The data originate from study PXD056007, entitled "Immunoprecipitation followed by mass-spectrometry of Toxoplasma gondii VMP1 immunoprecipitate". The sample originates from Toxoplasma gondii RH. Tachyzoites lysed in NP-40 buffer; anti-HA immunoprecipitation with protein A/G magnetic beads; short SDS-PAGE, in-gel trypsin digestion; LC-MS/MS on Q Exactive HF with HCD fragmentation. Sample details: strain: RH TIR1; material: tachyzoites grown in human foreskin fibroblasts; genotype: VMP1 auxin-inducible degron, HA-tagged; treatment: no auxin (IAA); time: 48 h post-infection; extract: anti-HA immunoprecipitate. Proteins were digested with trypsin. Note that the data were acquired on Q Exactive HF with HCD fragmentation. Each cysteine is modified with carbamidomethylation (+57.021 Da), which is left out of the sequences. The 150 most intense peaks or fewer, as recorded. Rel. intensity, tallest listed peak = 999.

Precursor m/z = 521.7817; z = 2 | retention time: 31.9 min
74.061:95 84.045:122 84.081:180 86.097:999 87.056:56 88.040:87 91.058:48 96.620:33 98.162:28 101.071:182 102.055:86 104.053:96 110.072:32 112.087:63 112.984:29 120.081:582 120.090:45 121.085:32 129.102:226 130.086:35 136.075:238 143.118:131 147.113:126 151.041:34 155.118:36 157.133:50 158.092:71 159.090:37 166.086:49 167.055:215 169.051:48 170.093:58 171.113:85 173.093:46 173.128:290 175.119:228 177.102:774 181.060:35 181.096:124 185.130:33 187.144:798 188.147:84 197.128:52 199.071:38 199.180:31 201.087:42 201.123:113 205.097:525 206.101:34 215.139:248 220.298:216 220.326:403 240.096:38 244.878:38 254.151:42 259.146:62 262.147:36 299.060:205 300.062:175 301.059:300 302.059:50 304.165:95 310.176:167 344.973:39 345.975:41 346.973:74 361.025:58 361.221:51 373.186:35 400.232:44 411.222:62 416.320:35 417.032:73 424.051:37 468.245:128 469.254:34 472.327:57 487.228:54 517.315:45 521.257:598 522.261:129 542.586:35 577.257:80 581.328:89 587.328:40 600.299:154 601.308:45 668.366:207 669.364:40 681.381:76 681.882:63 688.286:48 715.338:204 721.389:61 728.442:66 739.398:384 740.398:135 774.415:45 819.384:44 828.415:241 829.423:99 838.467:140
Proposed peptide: GFVASLGTYK (99%)
Chemical formula: C49H75N11O14; Theoretical neutral mass: 1041.5495 Da; Source protein: non-specific serine/threonine protein kinase (BN1205_013410, A0A0F7UR53); Precursor neutral mass: 1041.549 Da
Peak identities: imm T 74.061 | imm K-NH3 84.081 | imm L/I 86.097 | imm F 120.081 | imm F+i 121.085 | y1-H2O 129.102 | y1-NH3 130.086 | imm Y 136.075 | y1 147.113 | a2 177.102 | b2 205.097 | b2+i 206.101 | b3 304.165 | y2 310.176 | y3 411.222 | y4 468.245 | y5 581.328 | y6 668.366 | y6+i 669.364 | y7-H2O 721.389 | y7 739.398 | y7+i 740.398 | y8 838.467